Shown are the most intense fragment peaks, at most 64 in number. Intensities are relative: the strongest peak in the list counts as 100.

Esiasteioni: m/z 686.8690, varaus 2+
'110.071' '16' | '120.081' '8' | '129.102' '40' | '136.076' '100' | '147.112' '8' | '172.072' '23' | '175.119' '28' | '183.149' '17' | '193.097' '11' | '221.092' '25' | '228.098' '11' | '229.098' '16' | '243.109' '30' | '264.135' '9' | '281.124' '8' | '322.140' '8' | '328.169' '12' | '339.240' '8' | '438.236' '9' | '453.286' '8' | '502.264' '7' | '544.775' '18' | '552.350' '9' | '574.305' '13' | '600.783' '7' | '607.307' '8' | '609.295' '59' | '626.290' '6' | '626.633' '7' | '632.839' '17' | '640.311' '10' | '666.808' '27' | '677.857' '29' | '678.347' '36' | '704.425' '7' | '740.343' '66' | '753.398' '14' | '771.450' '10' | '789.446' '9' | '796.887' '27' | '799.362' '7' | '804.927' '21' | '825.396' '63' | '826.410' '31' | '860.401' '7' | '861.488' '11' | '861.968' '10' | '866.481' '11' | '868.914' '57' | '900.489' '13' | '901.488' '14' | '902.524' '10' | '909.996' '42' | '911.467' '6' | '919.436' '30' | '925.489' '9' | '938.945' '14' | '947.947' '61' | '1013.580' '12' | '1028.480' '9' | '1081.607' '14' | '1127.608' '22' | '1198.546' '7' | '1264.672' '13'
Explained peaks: y1+ +K at 147.112, y4+ +YGA at 438.236, y6+ +AM at 640.311, y7+ +L at 753.398, y8+ +L at 866.481, y10+ +SK at 1081.607, y1-H2O+ at 129.102, a2+ at 264.135, parent-H2O++ at 677.857, parent-NH3++ at 678.347, immonium Y at 136.076
Shortlist:
1. QYSKLLAMYGAK (prob. 0.99)
Molecular formula: C63H101N15O17S | Precursor error: +1.0 ppm | Bonds covered: 6 of 11 | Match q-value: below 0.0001 | Source protein: ATP-dependent Clp protease ATP-binding subunit ClpX (clpX, B2UQZ1) | Residues: 377-388 | Measured neutral mass: 1371.723 Da | Residues whose order the peaks leave open: Q1-Y2, S3-K4, A7-M8, Y9-A11

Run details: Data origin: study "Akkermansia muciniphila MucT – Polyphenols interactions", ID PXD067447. Organism: Akkermansia muciniphila ATCC BAA-835. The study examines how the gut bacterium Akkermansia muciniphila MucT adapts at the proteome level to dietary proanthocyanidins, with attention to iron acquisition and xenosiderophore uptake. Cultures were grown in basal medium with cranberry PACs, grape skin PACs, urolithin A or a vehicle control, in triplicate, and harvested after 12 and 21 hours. Sample details: strain: MucT (ATCC BAA-835); material: cells; medium: basal medium; treatment: vehicle control; time: 21 h. Protease for the digest: trypsin. Mass spectrometer Orbitrap Exploris 480, fragmentation HCD.